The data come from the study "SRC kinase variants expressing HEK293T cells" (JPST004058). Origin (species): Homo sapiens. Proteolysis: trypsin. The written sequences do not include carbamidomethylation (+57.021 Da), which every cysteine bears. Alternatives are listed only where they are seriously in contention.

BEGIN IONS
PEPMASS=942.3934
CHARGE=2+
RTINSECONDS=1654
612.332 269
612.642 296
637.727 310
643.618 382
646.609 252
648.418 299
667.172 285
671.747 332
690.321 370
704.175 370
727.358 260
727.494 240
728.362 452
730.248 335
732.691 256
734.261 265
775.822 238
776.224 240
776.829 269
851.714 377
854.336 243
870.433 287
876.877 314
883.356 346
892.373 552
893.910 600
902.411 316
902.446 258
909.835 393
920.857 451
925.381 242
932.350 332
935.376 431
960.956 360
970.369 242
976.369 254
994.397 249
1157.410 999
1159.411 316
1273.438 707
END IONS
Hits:
  GVGVALDDPY[Phospho]ENY[Phospho]RR | 60%
  another sequence or form | 40%
Measured neutral mass: 1882.772 Da
Annotation: 1157.410 [y7], 612.332 [b7], 727.358 [b8]